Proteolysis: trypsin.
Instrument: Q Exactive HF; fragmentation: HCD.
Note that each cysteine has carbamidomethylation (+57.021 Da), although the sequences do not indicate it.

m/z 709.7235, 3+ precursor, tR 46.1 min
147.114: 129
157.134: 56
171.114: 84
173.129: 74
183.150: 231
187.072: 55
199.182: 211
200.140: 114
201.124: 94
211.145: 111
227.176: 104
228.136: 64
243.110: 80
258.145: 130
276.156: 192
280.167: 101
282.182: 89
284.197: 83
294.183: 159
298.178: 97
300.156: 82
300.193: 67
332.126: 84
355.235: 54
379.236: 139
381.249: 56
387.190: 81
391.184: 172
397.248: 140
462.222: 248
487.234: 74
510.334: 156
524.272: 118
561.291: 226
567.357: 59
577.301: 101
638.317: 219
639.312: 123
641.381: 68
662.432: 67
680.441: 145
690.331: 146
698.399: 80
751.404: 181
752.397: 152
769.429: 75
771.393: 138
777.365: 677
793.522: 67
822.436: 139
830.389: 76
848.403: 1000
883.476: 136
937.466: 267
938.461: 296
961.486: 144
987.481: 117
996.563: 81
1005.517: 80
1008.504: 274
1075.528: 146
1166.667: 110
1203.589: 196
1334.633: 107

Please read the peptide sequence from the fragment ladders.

The precursor, m/z 709.7235 with charge state 3+, has neutral mass 2126.149 Da.

For the y series, read from the C-terminus and start from water plus a proton (19.018):
y1 147.114: +128.096 = K
y2 276.156: +129.042 = E
y3 391.184: +115.028 = D
y4 462.222: +71.038 = A
y5 561.291: +99.069 = V
y6 690.331: +129.040 = E
y7 777.365: +87.034 = S
y8 848.403: +71.038 = A
y9 961.486: +113.083 = L/I
y10 1075.528: +114.042 = N
y? 1203.589: +128.061 = perhaps Q, or A + G (order unknown)
y? 1334.633: +131.044 = M
Intact peptide (MH+) less the final y ion: 792.52 = an unread stretch

Reading the b ions from the N-terminus, with a proton (1.007) as the start:
b2 171.114: +170.107 = perhaps A + V, or G + L/I (order unknown)
b3 284.197: +113.083 = L/I
b4 381.249: +97.052 = P
b? 680.441: +299.192 = an unread stretch
b? 793.522: +113.081 = L/I
b? 1166.667: +373.145 = an unread stretch

Putting the steps together: [170.107 Da]LP[299.192 Da]LM[128.061 Da]NLASEVADEK. This is not a full sequence. I and L are not distinguished.

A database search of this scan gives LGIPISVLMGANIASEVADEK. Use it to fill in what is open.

170.107 = LG (calculated 170.106)
299.192 = ISV (calculated 299.185)
128.061 = GA (calculated 128.059)
Its calculated mass is 2126.129 Da, and the precursor gives 2126.149.

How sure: secure, 99%
Marked peaks: y1 147.114, y2 276.156, y3 391.184, y4 462.222, y5 561.291, y6 690.331, y7 777.365, y8 848.403, y9 961.486, y10 1075.528, y12 1203.589, y13 1334.633, b2 171.114, b3 284.197, b4 381.249, b7 680.441, b8 793.522, b12 1166.667, y2-H2O 258.145, y8-H2O 830.389, b7-H2O 662.432, internal-IS-CO 173.129, internal-IP-CO 183.150, internal-AD 187.072, internal-NI-CO 200.140, internal-IS 201.124, internal-IP 211.145, internal-NI 228.136, internal-GAN 243.110, internal-PIS-H2O 280.167, internal-ISV-H2O 282.182, internal-PIS 298.178, internal-EVA 300.156, internal-ISV 300.193, internal-ASEV 387.190, internal-PISV 397.248, internal-PISVL 510.334